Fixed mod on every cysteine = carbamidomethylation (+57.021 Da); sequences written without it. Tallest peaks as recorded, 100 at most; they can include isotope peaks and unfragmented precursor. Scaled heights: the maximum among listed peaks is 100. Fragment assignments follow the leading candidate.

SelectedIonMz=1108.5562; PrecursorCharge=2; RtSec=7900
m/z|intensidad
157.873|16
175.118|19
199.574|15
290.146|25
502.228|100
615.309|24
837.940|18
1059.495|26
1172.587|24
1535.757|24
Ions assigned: y1+ +R 175.118 | y2+ +D 290.146 | y4+ +PD 502.228 | y5+ +L 615.309 | y9+ 1059.495 | y10+ +L 1172.587 | y13+ +YTV 1535.757
Peptide candidates:
#1 VEGPNALYTVLCGQVLPDDR, fairly confident
PTMs: only the fixed ones; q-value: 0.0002; Organism: Caenorhabditis elegans; Order not shown by the fragments: V1-L7, Y8-V10, C12-V15, P17-D18

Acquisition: Organism of origin: Caenorhabditis elegans. Conditions of this sample: material: whole animals, neuronal proteins labelled by TurboID; genotype: pkc-1(nj3) loss of function; pan-neuronal TurboID; time: young adult; extract: streptavidin-enriched proteins, total peptides. Proteins were proteolysed with trypsin. These are HCD spectra acquired on Q Exactive HF.